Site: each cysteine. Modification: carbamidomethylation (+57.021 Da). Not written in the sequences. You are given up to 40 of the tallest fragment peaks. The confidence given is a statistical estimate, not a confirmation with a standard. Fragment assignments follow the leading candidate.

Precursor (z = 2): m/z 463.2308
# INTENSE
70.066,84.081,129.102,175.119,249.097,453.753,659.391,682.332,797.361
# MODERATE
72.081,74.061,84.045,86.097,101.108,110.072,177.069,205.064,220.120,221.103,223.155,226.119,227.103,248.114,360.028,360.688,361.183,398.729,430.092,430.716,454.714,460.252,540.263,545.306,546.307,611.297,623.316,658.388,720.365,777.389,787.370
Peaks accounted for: y1 (175.119), y4 (540.263), y5 (611.297), y6 (682.332), y7 (797.361), b2-H2O (226.119), b2-NH3 (227.103), a1 (101.108), parent-NH3++ (454.714), imm K-NH3 (84.081)
What it could be:
#1 KDAAFMSR | 0.99
Modifications: none
Error: -1.8 ppm
Explained intensity: 34%
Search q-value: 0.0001
Measured neutral mass: 924.447 Da
Stretches of unproven order: F5-S7

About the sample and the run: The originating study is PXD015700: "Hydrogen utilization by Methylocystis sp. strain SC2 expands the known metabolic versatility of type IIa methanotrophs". The sample comes from Methylocystis hydrogenophila. Recorded for this sample: strain: SC2; material: cells. Enzyme: trypsin. Tandem mass spectra were obtained on Q Exactive.